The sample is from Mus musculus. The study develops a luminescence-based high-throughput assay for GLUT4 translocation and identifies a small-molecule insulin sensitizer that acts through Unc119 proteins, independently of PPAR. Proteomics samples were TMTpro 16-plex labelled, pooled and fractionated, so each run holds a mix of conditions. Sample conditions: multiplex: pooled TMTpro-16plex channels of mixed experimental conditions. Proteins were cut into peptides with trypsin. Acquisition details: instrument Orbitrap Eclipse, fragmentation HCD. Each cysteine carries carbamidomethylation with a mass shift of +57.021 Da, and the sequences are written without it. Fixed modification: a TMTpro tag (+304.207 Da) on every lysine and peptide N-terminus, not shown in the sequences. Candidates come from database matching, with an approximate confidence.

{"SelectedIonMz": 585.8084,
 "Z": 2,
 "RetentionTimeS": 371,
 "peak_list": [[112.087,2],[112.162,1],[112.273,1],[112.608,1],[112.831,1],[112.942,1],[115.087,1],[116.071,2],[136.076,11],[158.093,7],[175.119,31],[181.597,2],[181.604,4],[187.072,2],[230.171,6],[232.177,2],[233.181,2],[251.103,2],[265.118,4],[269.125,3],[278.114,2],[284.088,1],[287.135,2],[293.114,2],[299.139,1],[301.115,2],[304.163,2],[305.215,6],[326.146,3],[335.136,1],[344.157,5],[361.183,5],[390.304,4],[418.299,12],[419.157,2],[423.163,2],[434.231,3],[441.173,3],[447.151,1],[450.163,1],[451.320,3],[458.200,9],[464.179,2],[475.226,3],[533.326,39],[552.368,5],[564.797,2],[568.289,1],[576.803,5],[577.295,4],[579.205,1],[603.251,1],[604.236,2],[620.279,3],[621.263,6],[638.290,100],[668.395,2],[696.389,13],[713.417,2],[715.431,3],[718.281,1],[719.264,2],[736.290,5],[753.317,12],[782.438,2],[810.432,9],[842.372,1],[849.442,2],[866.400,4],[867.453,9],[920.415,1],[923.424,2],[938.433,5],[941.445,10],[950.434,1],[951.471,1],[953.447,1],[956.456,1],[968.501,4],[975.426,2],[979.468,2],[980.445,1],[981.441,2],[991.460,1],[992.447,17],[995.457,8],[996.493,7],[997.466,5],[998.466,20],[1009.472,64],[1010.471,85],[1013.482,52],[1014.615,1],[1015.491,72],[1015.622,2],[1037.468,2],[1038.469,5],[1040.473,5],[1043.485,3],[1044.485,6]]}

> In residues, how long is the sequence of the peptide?
It contains 7 residues.

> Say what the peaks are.
mz,ion
175.119,y1
304.163,y2
361.183,y3
475.226,y4
638.290,y5
753.317,y6
418.299,b1
533.326,b2
696.389,b3
810.432,b4
867.453,b5
996.493,b6
158.093,y1-NH3
287.135,y2-NH3
344.157,y3-NH3
458.200,y4-NH3
620.279,y5-H2O
621.263,y5-NH3
736.290,y6-NH3
849.442,b5-H2O
979.468,b6-NH3
390.304,a1
668.395,a3
782.438,a4
968.501,a6
576.803,precursor-H2O^2+
577.295,precursor-NH3^2+
301.115,internal-NGE
335.136,internal-YNG
450.163,internal-DYNG
464.179,internal-YNGE
112.087,immonium R-NH3
136.076,immonium Y
305.215,tag ion

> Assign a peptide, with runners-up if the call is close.
IDYNGER
ID confidence: secure, 99%
Runners-up: -

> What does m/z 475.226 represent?
Ion: y4. m/z: 475.226. Corresponds to the last 4 residues (NGER), charge 1+.

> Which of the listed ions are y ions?
y1, y2, y3, y4, y5 and y6.